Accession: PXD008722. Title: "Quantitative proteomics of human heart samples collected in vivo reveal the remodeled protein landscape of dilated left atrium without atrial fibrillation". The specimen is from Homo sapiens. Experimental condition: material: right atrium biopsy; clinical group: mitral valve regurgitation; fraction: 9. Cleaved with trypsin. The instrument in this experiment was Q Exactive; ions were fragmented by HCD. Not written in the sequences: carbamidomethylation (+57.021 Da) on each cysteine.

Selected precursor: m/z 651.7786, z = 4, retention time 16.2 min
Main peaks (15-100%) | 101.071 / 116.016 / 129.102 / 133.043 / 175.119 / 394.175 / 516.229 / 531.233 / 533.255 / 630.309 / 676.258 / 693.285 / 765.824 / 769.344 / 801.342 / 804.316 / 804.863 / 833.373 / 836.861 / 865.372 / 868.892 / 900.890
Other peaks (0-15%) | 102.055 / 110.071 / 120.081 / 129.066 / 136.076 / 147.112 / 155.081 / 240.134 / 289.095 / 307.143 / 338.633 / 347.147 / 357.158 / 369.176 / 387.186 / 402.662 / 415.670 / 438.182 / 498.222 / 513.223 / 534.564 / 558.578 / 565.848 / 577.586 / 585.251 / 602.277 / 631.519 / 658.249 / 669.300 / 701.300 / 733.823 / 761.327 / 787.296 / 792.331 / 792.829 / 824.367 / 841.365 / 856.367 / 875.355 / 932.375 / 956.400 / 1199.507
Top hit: KEEECQAGAAEM(ox)REQFYHSCK (99%)
Modified residues: oxidation on M12
Calculated mass: 2603.0839 Da
Backbone bonds with an ion: 14 of 20
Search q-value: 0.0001
From protein: CDK5 regulatory subunit-associated protein 3 (CDK5RAP3, Q96JB5)
Neutral mass: 2603.085 Da
Matched peaks:
- 147.112: y1 +K
- 307.143: y2 +C
- 394.175: y3 +S
- 531.233: y4 +H
- 841.365: y6 +FY
- 701.300: y10^2+
- 765.824: y11^2+ +E
- 801.342: y12^2+ +A
- 534.564: y12^3+
- 836.861: y13^2+ +A
- 865.372: y14^2+ +G
- 900.890: y15^2+ +A
- 387.186: b3 +KEE
- 516.229: b4 +E
- 676.258: b5 +C
- 338.633: b5^2+
- 804.316: b6 +Q
- 402.662: b6^2+
- 875.355: b7 +A
- 438.182: b7^2+
- 932.375: b8 +G
- 129.102: y1-H2O
- 513.223: y4-H2O
- 669.300: y10-CH4SO^2+
- 733.823: y11-CH4SO^2+
- 769.344: y12-CH4SO^2+
- 792.331: y12-H2O^2+
- 792.829: y12-NH3^2+
- 804.863: y13-CH4SO^2+
- 833.373: y14-CH4SO^2+
- 856.367: y14-H2O^2+
- 868.892: y15-CH4SO^2+
- 956.400: y16-NH3^2+
- 240.134: b2-H2O
- 369.176: b3-H2O
- 498.222: b4-H2O
- 658.249: b5-H2O
- 787.296: b6-NH3
- 129.066: internal-AG
- 289.095: internal-CQ
- 101.071: immonium Q
- 102.055: immonium E
- 110.071: immonium H
- 120.081: immonium F
- 133.043: immonium C(cam)
- 136.076: immonium Y